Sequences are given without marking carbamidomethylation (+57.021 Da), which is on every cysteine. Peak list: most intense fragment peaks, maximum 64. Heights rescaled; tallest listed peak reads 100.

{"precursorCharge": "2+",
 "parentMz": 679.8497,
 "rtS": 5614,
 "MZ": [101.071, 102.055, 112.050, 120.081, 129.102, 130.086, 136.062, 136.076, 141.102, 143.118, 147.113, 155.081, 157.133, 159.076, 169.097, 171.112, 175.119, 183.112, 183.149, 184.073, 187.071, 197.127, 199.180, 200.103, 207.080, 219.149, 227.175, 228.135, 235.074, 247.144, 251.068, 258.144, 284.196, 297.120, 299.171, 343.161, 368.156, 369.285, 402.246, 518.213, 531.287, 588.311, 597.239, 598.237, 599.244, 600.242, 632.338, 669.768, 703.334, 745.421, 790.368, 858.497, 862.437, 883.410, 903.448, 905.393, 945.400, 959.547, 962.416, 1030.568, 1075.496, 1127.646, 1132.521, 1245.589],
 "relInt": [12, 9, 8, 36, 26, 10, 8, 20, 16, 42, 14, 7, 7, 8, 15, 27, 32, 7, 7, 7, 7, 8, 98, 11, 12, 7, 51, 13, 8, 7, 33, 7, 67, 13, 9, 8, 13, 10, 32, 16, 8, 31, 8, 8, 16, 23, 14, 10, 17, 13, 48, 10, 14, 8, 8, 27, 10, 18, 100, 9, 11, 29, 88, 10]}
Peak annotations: y9 962.416; a2 199.180; y11 1132.521; b3 284.196; b2 227.175; y7 790.368; int. LG-CO 143.118; y3 402.246; y1 175.119; y5 588.311; int. LG 171.112; y8 905.393; y6 703.334; int. NL 228.135; y10 1075.496; int. DNL 343.161; int. DA-CO 159.076; int. DA 187.071
Putative peptide: ILGLGDSDADNLR, 0.99
Modifications: none
Error: +0.8 ppm
Cleavages seen: 9 of 12
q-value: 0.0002
Species: Chlorella vulgaris
Order taken from the database: A9-D10, N11-L12

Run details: The sample originates from Chlorella vulgaris. Sample conditions: material: whole cells; treatment: spark discharge; extract: pellet; time: directly processed. Protease used: trypsin. Precursors were fragmented using HCD; instrument: Q Exactive.